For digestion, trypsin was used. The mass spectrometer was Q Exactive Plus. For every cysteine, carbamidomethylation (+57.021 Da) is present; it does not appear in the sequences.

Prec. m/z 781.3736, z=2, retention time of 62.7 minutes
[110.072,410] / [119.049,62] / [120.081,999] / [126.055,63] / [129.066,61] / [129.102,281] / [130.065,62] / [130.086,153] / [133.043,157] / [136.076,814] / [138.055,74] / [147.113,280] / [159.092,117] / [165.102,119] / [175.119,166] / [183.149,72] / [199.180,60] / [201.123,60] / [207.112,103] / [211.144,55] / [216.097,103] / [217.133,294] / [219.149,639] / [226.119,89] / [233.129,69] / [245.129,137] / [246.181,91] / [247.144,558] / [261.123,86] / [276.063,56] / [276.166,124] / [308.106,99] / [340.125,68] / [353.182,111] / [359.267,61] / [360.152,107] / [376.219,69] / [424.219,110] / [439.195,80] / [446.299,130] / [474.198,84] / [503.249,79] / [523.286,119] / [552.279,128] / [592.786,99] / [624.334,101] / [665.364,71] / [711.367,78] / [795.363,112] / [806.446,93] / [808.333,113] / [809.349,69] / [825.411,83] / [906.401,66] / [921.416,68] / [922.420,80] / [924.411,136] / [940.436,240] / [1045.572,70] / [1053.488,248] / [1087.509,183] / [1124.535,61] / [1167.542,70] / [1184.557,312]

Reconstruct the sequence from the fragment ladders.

At charge 2+, a precursor m/z of 781.3736 gives a neutral mass of 1560.733 Da.

Take water plus a proton (19.018) as the start and read the y series from the C-terminus:
y1 147.113: +128.095 = K
y3 376.219: +229.106 = a gap consistent with Q + T
y4 523.286: +147.067 = F
y5 624.334: +101.048 = T
y6 711.367: +87.033 = S
y7 825.411: +114.044 = N
y8 940.436: +115.025 = D
y9 1087.509: +147.073 = F
y10 1184.557: +97.048 = P
Step from the last y ion to MH+: 377.18 = a stretch that the mass alone does not identify

That gives <377.18>PFDNSTF<229.106>K; these steps do not settle the rest.

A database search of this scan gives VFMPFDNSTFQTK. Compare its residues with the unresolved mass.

377.18 = VFM (calculated 377.177)
229.106 = QT (calculated 229.106)
Peptide mass: 1560.728 Da (calculated).

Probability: 99%
What each peak is: 120.081 = imm. F, 219.149 = a2, 247.144 = b2, 1184.557 = y10, 217.133 = PF-CO internal, 129.102 = y1-H2O, 147.113 = y1, 940.436 = y8, 1087.509 = y9, 130.086 = y1-NH3, 245.129 = PF internal, 523.286 = y4, 360.152 = PFD internal, 624.334 = y5, 592.786 = y10++, 474.198 = PFDN internal, 825.411 = y7, 922.420 = y8-H2O, 711.367 = y6, 376.219 = y3